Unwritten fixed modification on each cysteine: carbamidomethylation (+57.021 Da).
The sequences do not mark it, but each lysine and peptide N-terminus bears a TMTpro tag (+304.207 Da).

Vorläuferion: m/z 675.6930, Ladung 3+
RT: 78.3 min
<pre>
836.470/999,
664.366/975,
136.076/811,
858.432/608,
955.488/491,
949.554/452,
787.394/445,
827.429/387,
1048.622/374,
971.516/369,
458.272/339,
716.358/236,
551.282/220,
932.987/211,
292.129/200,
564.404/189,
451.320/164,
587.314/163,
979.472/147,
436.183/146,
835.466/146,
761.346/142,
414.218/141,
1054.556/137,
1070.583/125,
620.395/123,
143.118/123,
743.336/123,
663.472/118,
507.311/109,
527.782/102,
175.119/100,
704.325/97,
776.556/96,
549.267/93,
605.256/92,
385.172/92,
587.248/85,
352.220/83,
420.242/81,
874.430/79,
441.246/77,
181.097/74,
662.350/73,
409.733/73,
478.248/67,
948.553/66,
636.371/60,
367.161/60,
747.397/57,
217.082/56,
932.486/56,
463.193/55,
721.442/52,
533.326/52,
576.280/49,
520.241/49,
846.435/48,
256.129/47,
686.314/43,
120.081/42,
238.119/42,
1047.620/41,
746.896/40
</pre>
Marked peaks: y1 +R 175.119, y4 +PSV 458.272, y5 +E 587.314, y6 +E 716.358, y7 +A 787.394, y8 +A 858.432, y9 +L 971.516, y10 +V 1070.583, b1 +D 420.242, b2 +M 551.282, b3 +L 664.366, b4 +Y 827.429, b5 +Q 955.488, b6 +V 1054.556, y4-NH3 441.246, a3 636.371, int YQ 292.129, immonium Y 136.076
Call: DMLYQVLAAEEPSVR
Estimated probability: 0.99
Modified residues: only the fixed ones
Chemical formula: C83[13C]7H146N20[15N]2O28S
Calculated mass: 2024.0573 Da
Bond coverage: 12 of 14
Protein: Sepiapterin reductase (Spr, Q64105)
Protein positions: 179-193
Residues whose order the peaks leave open: P12-V14

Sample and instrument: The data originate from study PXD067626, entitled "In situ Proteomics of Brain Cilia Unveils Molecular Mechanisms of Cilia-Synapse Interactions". The sample material stems from Mus musculus. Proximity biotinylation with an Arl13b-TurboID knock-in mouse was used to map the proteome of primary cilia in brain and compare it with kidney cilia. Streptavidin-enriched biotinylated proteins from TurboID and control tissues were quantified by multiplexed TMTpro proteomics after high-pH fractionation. Sample details: extract: streptavidin-enriched biotinylated proteins; fraction: fraction 5. The enzyme used for digestion was trypsin. Frag. method: HCD.